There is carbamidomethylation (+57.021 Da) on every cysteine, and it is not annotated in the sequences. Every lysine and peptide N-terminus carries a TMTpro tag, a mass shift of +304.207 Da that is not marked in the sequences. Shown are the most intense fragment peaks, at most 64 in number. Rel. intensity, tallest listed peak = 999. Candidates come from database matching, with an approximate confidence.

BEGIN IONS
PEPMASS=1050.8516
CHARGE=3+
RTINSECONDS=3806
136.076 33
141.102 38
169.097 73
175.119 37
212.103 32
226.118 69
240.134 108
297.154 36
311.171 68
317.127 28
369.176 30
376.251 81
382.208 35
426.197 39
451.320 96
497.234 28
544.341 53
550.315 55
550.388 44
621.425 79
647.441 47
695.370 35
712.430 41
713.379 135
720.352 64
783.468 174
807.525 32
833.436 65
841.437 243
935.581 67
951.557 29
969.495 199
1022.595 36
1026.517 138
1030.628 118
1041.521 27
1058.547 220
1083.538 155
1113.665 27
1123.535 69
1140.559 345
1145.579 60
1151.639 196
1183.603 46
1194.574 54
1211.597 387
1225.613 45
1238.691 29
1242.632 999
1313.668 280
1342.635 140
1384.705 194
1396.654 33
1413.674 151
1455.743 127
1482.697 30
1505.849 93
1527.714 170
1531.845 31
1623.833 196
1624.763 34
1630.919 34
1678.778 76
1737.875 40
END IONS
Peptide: ASSYQQGGGAMANPAAAAPSPQLSSEIER (high)
Theoretical neutral mass: 3149.5372 Da; Precursor error: -1.4 ppm; Backbone bonds with an ion: 22 of 28; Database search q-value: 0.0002
What each peak is: 136.08 is immonium Y; 141.10 is internal PA-CO; 169.10 is internal PA; 175.12 is y1+; 212.10 is internal NP; 226.12 is internal PQ; 240.13 is internal PAA; 311.17 is internal PAAA; 317.13 is internal MAN; 376.25 is b1+; 382.21 is internal PAAAA; 550.32 is b3+; 695.37 is b4-H2O+; 713.38 is b4+; 720.35 is y6+; 833.44 is y7+; 841.44 is b5+; 969.50 is b6+; 1026.52 is b7+; 1041.52 is y9-NH3+; 1058.55 is y9+; 1083.54 is b8+; 1123.54 is b9-NH3+; 1140.56 is b9+; 1145.58 is y10+; 1183.60 is a10+; 1194.57 is b10-NH3+; 1211.60 is b10+; 1225.61 is y11-NH3+; 1242.63 is y11+; 1313.67 is y12+; 1342.64 is b11+; 1384.71 is y13+; 1396.65 is b12-NH3+; 1413.67 is b12+; 1455.74 is y14+; 1527.71 is b13+; 1623.83 is y16+; 1624.76 is b14+; 1678.78 is b15-NH3+; 1737.88 is y17+

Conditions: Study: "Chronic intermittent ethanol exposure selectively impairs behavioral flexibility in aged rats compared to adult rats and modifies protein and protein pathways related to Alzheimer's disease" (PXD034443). The sample material stems from Rattus norvegicus. The sample: material: hippocampus; time: young adult (8 weeks old at start); tmt mix: ethanol gavage and water gavage rats; fraction: 17. Protein cleavage by trypsin. For these measurements the instrument was Q Exactive HF.